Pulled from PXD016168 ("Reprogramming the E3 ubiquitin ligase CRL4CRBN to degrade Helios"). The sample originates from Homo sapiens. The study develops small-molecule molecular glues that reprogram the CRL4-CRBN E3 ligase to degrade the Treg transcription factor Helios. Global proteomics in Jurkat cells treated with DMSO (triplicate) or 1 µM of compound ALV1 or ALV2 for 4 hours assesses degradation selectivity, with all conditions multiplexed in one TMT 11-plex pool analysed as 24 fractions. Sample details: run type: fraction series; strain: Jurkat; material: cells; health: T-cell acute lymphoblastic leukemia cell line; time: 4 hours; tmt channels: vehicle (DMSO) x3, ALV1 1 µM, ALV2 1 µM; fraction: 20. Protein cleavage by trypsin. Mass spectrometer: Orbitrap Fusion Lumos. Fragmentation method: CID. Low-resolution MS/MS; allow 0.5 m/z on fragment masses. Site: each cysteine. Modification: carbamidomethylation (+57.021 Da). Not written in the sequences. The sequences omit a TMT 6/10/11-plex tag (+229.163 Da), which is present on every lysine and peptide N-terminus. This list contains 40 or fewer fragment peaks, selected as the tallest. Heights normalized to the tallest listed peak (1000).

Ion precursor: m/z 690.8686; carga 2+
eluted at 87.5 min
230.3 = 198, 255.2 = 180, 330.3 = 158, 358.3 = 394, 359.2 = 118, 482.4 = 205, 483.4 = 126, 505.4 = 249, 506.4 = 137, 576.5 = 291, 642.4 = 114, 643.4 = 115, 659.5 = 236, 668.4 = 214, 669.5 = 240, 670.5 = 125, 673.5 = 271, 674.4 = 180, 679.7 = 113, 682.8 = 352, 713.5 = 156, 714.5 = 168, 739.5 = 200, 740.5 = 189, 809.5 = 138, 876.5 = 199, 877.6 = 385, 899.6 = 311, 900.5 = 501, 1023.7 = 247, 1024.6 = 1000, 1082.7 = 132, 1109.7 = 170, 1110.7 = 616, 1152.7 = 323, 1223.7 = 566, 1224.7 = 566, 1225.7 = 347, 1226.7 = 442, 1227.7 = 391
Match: QFYACPLPR 0.99
Mods: only the fixed ones
Chemical formula: C61[13C]4H98N15[15N]O15S
Theoretical neutral mass: 1379.7223 Da
Precursor error: +0.3 ppm
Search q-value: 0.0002
Species: Homo sapiens
Measured neutral mass: 1379.723 Da
Order not fixed by the main ion series: P6-L7, P8-R9
Peak labels:
- 255.2: y2-NH3
- 330.3: a1
- 358.3: b1
- 359.2: b1+i
- 482.4: y4
- 505.4: b2
- 642.4: y5
- 668.4: b3
- 682.8: prec-NH3^2
- 713.5: y6
- 739.5: b4
- 876.5: y7
- 899.6: b5
- 1023.7: y8
- 1109.7: b7